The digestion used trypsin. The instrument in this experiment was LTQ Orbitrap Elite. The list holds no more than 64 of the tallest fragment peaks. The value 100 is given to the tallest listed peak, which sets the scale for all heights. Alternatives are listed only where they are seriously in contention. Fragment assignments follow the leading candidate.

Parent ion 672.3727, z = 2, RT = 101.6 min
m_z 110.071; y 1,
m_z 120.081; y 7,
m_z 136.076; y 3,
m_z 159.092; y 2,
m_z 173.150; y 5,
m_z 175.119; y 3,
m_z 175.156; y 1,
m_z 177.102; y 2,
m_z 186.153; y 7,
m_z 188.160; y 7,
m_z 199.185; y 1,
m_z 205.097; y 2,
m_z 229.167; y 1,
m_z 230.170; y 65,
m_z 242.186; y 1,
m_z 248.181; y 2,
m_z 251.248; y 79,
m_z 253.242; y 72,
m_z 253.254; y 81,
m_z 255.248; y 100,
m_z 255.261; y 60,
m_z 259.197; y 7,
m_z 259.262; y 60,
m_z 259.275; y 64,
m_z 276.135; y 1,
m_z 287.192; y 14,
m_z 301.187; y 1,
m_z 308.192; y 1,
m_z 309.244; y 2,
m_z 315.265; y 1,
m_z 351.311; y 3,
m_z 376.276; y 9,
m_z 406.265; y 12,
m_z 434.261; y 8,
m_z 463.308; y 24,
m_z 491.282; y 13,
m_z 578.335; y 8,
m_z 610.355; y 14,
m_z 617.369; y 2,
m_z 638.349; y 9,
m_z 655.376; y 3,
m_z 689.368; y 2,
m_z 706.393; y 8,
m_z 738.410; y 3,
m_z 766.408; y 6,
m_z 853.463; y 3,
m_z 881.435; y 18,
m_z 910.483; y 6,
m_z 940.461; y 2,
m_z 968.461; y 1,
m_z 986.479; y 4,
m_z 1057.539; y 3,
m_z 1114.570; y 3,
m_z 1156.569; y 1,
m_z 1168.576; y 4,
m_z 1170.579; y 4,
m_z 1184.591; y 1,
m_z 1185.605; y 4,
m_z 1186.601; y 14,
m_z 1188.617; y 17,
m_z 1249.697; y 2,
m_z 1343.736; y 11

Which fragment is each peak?
120.081  imm. F
230.170  whole tag
259.197  a1
287.192  b1
376.276  y1
406.265  a2
434.261  b2
463.308  y2
491.282  b3
578.335  y3
610.355  a4
638.349  b4
689.368  y4-17
706.393  y4
738.410  a5
766.408  b5
853.463  y5
881.435  b6
910.483  y6
968.461  b7
1343.736  p

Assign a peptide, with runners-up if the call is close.
(+229.16)-GFGFQDSK(+229.16) - 99%

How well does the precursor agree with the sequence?
The error is +1.6 ppm relative to the theoretical m/z of 672.3716.

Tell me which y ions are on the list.
y1, y2, y3, y4, y5 and y6.